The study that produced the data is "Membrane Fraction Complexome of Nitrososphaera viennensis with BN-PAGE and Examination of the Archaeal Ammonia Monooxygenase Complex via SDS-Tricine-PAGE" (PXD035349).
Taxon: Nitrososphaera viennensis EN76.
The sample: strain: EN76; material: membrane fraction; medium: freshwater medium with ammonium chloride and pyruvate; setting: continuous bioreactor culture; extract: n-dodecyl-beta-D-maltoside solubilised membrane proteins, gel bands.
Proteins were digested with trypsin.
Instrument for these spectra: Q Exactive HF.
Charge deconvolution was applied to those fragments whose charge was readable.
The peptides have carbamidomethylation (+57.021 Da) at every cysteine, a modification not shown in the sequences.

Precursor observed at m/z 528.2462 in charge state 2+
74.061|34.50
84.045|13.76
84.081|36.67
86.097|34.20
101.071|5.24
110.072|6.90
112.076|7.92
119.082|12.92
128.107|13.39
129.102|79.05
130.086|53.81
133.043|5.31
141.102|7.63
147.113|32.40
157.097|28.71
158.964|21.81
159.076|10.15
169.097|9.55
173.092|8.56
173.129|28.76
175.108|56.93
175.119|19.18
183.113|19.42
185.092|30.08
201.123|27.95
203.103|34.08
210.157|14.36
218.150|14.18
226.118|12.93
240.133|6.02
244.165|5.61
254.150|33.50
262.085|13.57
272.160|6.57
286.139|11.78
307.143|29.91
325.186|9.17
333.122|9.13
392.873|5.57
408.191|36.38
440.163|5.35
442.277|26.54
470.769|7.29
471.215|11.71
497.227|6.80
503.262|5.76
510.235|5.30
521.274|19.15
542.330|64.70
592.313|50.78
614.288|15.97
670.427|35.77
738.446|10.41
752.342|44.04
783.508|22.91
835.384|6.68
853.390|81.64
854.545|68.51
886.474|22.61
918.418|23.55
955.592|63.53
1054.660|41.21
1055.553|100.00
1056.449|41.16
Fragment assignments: a1 = 74.061, immonium K-NH3 = 84.081, immonium L/I = 86.097, y1-H2O = 129.102, y1-NH3 = 130.086, immonium C(cam) = 133.043, y1 = 147.113, a2 = 175.108, b2-H2O = 185.092, b2 = 203.103, b3-H2O = 286.139, y2 = 307.143, internal TCA = 333.122, y3 = 408.191, y4-H2O = 503.262, y4 = 521.274, y5 = 592.313, y6 = 752.342, y7-H2O = 835.384, y7 = 853.390
Best match: TTTCALTCK
Conf.: confident, 99%
Not ruled out: none in contention
Modified residues: only the fixed ones
Chemical formula: C41H74N12O16S2
Theoretical neutral mass: 1054.4787 Da
Mass error: -0.8 ppm
Bonds covered: 7 of 8
Source protein: Proteasome subunit beta (psmB2, A0A060HI51)
Residues: 20-28
Neutral mass: 1054.478 Da
Peptide ends: one end was not made by the enzyme
Order taken from the database: none